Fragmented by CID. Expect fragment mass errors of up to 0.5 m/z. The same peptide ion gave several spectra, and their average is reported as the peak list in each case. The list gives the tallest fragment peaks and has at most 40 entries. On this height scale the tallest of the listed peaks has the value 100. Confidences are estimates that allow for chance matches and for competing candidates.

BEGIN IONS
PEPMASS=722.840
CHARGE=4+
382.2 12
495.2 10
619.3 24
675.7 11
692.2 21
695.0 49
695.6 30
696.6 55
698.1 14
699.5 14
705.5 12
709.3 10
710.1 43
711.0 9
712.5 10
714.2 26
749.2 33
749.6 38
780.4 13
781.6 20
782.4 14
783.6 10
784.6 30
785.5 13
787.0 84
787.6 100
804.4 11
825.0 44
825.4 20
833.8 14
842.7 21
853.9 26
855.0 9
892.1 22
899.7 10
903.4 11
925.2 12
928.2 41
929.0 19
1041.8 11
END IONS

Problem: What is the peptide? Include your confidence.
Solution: QSNSLNYGGIGMVIGHEITHGFDDNGR
Match probability: 99%
Could also be: none

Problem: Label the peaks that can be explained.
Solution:
| m/z | ion |
|---|---|
| 619.3 | y17^3+ |
| 695.0 | y20^3+ |
| 699.5 | y12^2+ |
| 749.2 | y21^3+ |
| 780.4 | y7 |
| 784.6 | y14^2+ |
| 787.0 | y22^3+ |
| 825.0 | y23^3+ or y15-H2O^2+ |
| 833.8 | y15^2+ |
| 853.9 | y24^3+ |
| 892.1 | y25^3+ |
| 899.7 | y16^2+ |
| 903.4 | b9-H2O |
| 928.2 | y17^2+ |
| 1041.8 | y20^2+ |

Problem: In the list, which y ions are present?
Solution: y7, y12, y14, y15, y16, y17, y20, y21, y22, y24 and y25.